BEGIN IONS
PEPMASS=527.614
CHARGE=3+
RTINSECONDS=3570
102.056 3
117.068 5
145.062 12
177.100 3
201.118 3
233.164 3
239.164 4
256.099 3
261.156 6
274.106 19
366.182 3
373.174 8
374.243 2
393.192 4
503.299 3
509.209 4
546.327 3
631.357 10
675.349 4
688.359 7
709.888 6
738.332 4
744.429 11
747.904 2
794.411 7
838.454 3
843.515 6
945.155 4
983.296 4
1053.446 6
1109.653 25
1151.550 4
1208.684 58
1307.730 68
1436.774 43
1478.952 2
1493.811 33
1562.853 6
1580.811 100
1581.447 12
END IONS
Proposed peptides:
- SGEVVEHVIQELGGK | 0.99
Chemical formula: C68H113N19O24
Calculated mass: 1579.8206 Da
Bonds covered: 9 of 14
Observed mass: 1579.820 Da
Residues whose order the peaks leave open: V5-H7, Q10-E11, G13-K15
Assigned peaks: 1307.730 (y12); 1208.684 (y11); 1436.774 (y13); 1493.811 (y14); 274.106 (b3); 145.062 (b2); 744.429 (y7); 631.357 (y6); 373.174 (b4); 709.888 (y13-H2O^2+); 261.156 (y3); 843.515 (y8); 117.068 (a2); 738.332 (b7); 366.182 (internal VEH); 256.099 (b3-H2O); 102.056 (E immonium); 374.243 (y4)

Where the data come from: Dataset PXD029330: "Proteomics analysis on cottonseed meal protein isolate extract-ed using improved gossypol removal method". The analysed material came from Gossypium hirsutum. Experimental condition: material: cottonseed meal protein isolate; treatment: gossypol removal (phosphoric acid in ethanol). Protease for the digest: trypsin. Instrument: TripleTOF 6600.